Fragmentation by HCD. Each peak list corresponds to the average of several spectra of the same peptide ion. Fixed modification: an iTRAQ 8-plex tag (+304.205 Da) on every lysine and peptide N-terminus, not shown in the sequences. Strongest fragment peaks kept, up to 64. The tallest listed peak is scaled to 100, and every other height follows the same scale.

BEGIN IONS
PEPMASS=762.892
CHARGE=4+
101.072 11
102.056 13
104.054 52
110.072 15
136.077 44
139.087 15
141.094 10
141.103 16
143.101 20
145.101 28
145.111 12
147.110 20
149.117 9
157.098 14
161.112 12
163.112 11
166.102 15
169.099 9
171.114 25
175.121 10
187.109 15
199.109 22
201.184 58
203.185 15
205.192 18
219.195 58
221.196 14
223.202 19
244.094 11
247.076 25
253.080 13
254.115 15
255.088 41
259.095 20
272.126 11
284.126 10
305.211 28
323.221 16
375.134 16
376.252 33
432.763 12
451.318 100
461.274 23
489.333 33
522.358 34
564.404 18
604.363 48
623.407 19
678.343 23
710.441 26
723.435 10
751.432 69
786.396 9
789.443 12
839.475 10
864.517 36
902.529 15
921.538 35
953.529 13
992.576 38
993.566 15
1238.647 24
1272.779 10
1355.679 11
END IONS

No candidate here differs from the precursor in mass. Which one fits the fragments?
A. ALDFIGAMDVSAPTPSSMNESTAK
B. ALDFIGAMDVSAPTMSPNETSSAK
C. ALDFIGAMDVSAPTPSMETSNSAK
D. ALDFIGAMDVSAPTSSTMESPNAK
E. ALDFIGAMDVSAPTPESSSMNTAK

Pick A, ALDFIGAMDVSAPTPSSMNESTAK. b and y ions matched: 16 for A, 12 for B, 13 for C, 12 for D and 13 for E.

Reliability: 99%
Fragment ions: y1 +K = 451.318, y2 +A = 522.358, y3 +T = 623.407, y4 +S = 710.441, y5 +E = 839.475, y6 +N = 953.529, y10 = 1355.679, y10++ = 678.343, b1 +A = 376.252, b2 +L = 489.333, b3 +D = 604.363, b4 +F = 751.432, b5 +I = 864.517, b6 +G = 921.538, b7 +A = 992.576, b9 +MD = 1238.647, a4 = 723.435, int. AP-CO = 141.103, int. AP = 169.099, int. IG = 171.114, int. VS = 187.109, int. PT = 199.109, int. NE = 244.094, int. MD = 247.076, int. PSS-H2O = 254.115, int. PSS = 272.126, int. MNE = 375.134, immonium E = 102.056, immonium M = 104.054, whole tag = 305.211, b7 13C = 993.566